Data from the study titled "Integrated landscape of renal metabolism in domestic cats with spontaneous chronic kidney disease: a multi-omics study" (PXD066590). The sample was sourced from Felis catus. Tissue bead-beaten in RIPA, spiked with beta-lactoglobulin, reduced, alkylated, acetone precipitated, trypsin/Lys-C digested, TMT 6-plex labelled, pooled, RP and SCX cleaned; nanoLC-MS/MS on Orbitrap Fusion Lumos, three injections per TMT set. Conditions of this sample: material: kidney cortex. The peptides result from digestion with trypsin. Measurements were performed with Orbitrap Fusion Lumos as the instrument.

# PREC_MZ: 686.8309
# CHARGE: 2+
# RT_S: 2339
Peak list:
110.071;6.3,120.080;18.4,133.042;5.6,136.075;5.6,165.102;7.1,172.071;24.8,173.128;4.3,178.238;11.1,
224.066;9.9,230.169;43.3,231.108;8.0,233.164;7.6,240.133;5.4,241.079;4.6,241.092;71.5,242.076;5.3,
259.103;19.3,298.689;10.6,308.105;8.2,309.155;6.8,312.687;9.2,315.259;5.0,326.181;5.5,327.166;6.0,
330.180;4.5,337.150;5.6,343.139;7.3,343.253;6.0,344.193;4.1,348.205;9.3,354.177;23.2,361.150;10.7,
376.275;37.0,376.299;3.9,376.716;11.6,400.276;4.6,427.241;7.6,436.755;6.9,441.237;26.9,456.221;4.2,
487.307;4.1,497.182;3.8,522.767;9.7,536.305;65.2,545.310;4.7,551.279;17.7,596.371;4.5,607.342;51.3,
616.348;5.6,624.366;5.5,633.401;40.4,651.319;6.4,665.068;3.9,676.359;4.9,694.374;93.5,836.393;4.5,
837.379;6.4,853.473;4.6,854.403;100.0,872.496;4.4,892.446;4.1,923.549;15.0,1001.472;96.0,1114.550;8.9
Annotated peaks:
y1 +K[+229.1629]	376.275
y2 +C[+57.0215]	536.305
y3 +A	607.342
y4 +S	694.374
y5 +C[+57.0215]	854.403
y6 +F	1001.472
y7 +L	1114.550
b2 +NG	172.071
b3 +S	259.103
y4-H2O	676.359
y5-H2O	836.393
y5-NH3	837.379
b3-H2O	241.092
b3-NH3	242.076
b4-H2O	354.177
a3	231.108
int(FC[+57.0215])	308.105
imm F	120.080
imm C(cam)	133.042
intact tag	230.169
Top candidate: NGSLFC[+57.0215]SAC[+57.0215]K[+229.1629], probability 0.99
Chemical formula: C54[13C]4H94N15[15N]O18S2 | Calculated mass: 1371.6478 Da | Precursor mass error: -0.4 ppm | Matched intensity: 66% | Taxon: Felis catus | Observed mass: 1371.647 Da